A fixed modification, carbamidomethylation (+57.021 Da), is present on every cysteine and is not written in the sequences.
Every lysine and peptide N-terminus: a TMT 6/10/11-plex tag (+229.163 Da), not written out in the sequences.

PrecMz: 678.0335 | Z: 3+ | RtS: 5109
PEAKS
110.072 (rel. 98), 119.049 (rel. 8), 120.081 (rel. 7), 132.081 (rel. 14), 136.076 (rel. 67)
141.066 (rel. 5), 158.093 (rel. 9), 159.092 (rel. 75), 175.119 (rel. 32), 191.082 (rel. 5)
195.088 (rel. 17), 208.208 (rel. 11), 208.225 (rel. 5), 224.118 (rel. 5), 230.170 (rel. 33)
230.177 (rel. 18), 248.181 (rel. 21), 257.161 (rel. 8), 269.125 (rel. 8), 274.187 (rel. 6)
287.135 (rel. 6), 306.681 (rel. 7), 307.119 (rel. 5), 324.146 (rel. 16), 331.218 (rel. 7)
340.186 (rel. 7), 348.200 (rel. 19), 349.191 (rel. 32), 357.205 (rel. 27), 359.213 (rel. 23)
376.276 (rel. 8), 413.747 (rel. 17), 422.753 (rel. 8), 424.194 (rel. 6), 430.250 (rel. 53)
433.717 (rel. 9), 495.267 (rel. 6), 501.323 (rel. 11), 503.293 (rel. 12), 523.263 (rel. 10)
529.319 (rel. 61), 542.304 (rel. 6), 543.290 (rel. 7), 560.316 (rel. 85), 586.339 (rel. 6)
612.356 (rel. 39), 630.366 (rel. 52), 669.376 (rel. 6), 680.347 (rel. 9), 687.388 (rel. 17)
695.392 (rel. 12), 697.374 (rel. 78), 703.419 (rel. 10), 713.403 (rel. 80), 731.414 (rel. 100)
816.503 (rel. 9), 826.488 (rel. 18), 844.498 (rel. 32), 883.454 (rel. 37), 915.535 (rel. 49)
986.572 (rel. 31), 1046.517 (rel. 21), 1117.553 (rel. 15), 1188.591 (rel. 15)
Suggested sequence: EAVTTIAAYWHGTQVR
Confidence in the match: 0.99
Other contenders: none in contention
Mods: only the fixed ones
Monoisotopic mass: 2031.0741 Da
Mass error: +2.3 ppm
Intensity explained: 84%
Backbone bonds with an ion: 14 of 15
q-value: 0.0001
Protein match: Isoform 2 of Unconventional myosin-Ib (MYO1B, O43795-2)
Location: 781-796
Neutral mass: 2031.079 Da
Residues whose order the peaks leave open: T13-Q14
Interpreted peaks: 110.072 = H immonium; 136.076 = Y immonium; 158.093 = y1-NH3; 159.092 = W immonium; 175.119 = y1; 195.088 = int HG; 230.170 = tag ion; 257.161 = y2-NH3; 269.125 = int GTQ-H2O; 274.187 = y2; 287.135 = int GTQ; 324.146 = int WH; 331.218 = a1; 340.186 = y6-H2O^2; 349.191 = y6^2; 359.213 = b1; 424.194 = int HGTQ; 430.250 = b2; 433.717 = y7-NH3^2; 501.323 = a3; 503.293 = y4; 529.319 = b3; 542.304 = y5-H2O; 543.290 = y5-NH3; 560.316 = y5; 612.356 = b4-H2O; 630.366 = b4; 680.347 = y6-NH3; 697.374 = y6; 703.419 = a5; 713.403 = b5-H2O; 731.414 = b5; 816.503 = a6; 826.488 = b6-H2O; 844.498 = b6; 883.454 = y7; 915.535 = b7; 986.572 = b8; 1046.517 = y8; 1117.553 = y9; 1188.591 = y10

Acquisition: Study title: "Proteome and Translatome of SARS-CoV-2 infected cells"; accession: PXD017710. Organism: Homo sapiens. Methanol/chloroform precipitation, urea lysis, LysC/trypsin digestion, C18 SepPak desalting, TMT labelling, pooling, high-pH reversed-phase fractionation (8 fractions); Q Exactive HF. The sample: run type: fraction series; material: cells; fraction: 8. The proteins were cleaved with trypsin. Precursors were fragmented using HCD; instrument: Q Exactive HF.